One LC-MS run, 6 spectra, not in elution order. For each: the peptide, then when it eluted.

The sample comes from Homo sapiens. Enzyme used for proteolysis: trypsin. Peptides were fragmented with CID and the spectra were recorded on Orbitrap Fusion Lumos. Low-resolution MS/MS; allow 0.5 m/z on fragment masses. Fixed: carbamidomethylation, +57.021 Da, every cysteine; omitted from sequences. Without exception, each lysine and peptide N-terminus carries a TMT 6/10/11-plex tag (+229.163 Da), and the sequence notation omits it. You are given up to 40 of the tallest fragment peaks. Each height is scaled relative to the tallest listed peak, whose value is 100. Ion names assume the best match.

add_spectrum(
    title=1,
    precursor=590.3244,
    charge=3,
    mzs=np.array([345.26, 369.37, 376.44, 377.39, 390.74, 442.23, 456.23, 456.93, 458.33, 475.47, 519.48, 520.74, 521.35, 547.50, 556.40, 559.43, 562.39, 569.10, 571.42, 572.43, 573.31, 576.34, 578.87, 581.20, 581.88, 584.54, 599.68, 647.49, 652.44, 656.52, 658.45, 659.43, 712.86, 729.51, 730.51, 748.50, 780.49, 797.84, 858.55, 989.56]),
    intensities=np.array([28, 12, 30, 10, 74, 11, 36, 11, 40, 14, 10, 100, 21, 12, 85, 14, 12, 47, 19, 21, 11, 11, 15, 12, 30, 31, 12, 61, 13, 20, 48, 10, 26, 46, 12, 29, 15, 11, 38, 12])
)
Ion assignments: 345.26 is y3 +AVR, 458.33 is y4 +L, 571.42 is y5 +L, 658.45 is y6 +S, 729.51 is y7 +A, 858.55 is y8 +E, 989.56 is y9 +M, 559.43 is y10^2 +Q, 652.44 is b4, 780.49 is b5 +Q, 390.74 is b5^2, 456.23 is b6^2 +M, 520.74 is b7^2 +E, 556.40 is b8^2 +A, 599.68 is b9^2 +S, 656.52 is b10^2 +L, 712.86 is b11^2 +L, 748.50 is b12^2 +A, 797.84 is b13^2 +V, 547.50 is b8-H2O^2, 647.49 is b10-H2O^2, 584.54 is precursor-H2O^3, 659.43 is y6 13C, 730.51 is y7 13C
Shortlist: {"HLGDQMEASLLAVR": 0.99}
Elution time: 112.0 minutes

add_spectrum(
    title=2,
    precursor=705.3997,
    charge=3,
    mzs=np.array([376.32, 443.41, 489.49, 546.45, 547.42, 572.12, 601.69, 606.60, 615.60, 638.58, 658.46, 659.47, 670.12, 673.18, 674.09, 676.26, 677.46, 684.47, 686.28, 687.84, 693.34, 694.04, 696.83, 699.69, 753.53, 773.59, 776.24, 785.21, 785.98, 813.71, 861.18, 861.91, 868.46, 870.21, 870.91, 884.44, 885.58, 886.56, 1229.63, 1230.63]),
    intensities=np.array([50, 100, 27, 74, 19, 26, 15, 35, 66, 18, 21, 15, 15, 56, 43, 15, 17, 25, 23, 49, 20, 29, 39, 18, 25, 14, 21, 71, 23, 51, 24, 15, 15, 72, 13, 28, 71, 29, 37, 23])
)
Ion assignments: 376.32 is y1 +K, 489.49 is y2 +I, 546.45 is y3 +G, 885.58 is y6 +PEL, 443.41 is y6^2, 884.44 is b6, 1229.63 is b10, 615.60 is b10^2, 785.21 is b13^2 +PEL, 813.71 is b14^2 +G, 870.21 is b15^2 +I, 868.46 is y6-NH3, 753.53 is b5-H2O, 606.60 is b10-H2O^2, 861.18 is b15-H2O^2, 572.12 is b9^2 or y9^2, 699.69 is precursor-H2O^3, 547.42 is y3 13C, 886.56 is y6 13C
Shortlist: {"TQQSPISNGSPELGIK": 0.99}
Elution time: 94.1 minutes

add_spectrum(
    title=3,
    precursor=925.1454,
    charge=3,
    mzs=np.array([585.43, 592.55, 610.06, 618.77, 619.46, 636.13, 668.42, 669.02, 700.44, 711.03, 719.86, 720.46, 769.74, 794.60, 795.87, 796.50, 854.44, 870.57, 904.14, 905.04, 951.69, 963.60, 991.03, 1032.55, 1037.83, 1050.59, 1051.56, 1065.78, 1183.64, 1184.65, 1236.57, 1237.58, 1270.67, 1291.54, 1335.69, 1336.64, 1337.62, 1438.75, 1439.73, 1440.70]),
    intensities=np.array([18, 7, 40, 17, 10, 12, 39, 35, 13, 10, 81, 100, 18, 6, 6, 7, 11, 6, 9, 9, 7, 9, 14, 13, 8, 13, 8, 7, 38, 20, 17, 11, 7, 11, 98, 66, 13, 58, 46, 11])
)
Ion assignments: 585.43 is y5, 700.44 is y6 +D, 870.57 is y8 +GL, 1183.64 is y11 +PDT, 592.55 is y11^2, 1270.67 is y12 +S, 636.13 is y12^2, 1438.75 is y14 +PA, 719.86 is y14^2, 769.74 is y15^2 +V, 1050.59 is b7, 1236.57 is b8 +W, 1335.69 is b9 +V, 668.42 is b9^2, 795.87 is b12^2 +PAS, 1037.83 is b17^2, 796.50 is y7-NH3, 711.03 is y14-H2O^2, 1032.55 is b7-H2O, 963.60 is b6 or y18^2, 1051.56 is b7 13C, 1184.65 is y11 13C, 1237.58 is b8 13C, 1336.64 is b9 13C, 1439.73 is y14 13C
Shortlist: {"FLQTEDSWVPASPDTGLDPLTVR": 0.99}
Elution time: 139.8 minutes

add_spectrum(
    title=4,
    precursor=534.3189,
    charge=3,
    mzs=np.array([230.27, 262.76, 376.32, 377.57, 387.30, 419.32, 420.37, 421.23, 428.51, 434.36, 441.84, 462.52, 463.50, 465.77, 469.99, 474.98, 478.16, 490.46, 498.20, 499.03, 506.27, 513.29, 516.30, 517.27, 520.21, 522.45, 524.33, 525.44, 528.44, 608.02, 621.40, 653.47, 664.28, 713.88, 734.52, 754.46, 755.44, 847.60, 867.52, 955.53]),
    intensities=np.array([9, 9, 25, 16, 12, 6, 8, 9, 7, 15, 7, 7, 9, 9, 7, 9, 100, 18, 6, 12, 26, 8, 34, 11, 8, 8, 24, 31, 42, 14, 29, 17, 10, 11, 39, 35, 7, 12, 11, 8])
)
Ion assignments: 387.30 is y3 +LVR, 524.33 is y4 +H, 262.76 is y4^2, 653.47 is y5 +E, 754.46 is y6 +T, 377.57 is y6^2, 867.52 is y7 +L, 434.36 is y7^2, 490.46 is b2 +FI, 621.40 is b3 +M, 734.52 is b4 +I, 847.60 is b5 +L, 474.98 is b6^2 +T, 608.02 is b8^2 +EH, 664.28 is b9^2 +L, 713.88 is b10^2 +V, 462.52 is a2, 528.44 is precursor-H2O^3, 755.44 is y6 13C
Shortlist: {"FIMILTEHLVR": 0.99}
Elution time: 145.6 minutes

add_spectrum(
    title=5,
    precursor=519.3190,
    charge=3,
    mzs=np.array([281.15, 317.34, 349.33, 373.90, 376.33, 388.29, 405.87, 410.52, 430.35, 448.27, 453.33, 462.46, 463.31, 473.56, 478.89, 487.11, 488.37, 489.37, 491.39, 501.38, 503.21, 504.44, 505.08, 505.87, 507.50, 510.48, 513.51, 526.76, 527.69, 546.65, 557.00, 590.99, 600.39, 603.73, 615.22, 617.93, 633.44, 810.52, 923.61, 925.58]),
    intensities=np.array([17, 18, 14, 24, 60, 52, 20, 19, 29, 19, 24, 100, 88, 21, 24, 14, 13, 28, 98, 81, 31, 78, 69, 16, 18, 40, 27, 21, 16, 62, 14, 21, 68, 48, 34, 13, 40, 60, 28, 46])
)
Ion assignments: 376.33 is y1 +K, 504.44 is y2 +Q, 633.44 is y3 +E, 317.34 is y3^2, 373.90 is y4^2 +L, 430.35 is y5^2 +L, 478.89 is y6^2 +P, 600.39 is b3 +EQI, 349.33 is b4^2 +P, 810.52 is b5 +L, 405.87 is b5^2, 923.61 is b6 +L, 462.46 is b6^2, 590.99 is b8^2 +EQ, 453.33 is b6-H2O^2, 513.51 is precursor-H2O^3
Shortlist: {"EQIPLLEQK": 0.99}
Elution time: 109.1 minutes

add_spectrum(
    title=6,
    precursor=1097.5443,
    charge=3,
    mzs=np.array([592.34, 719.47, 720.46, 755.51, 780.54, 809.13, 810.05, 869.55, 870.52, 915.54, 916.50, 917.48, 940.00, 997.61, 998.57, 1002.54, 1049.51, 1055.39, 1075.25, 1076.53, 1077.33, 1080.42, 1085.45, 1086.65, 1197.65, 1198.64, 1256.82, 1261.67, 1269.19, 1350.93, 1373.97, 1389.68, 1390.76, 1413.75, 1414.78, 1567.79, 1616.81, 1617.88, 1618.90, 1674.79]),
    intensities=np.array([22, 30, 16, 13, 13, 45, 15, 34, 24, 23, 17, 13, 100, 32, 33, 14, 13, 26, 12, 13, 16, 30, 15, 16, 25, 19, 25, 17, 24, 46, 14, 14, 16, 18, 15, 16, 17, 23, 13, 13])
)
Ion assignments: 592.34 is y3 +TDK, 755.51 is y4 +Y, 869.55 is y5 +N, 997.61 is y6 +Q, 1197.65 is y8 +SI, 1413.75 is y10 +SE, 1674.79 is y12 +NF, 719.47 is b4, 915.54 is b6 +PV, 1002.54 is b7 +S, 1261.67 is b10 +STA, 1389.68 is b11 +Q, 1616.81 is b13 +NI, 809.13 is b13^2, 720.46 is b4 13C, 870.52 is y5 13C, 1198.64 is y8 13C, 1414.78 is y10 13C
Shortlist: {"TDCLPVSSTAQNINFSESIQNYTDK": 0.99}
Elution time: 122.4 minutes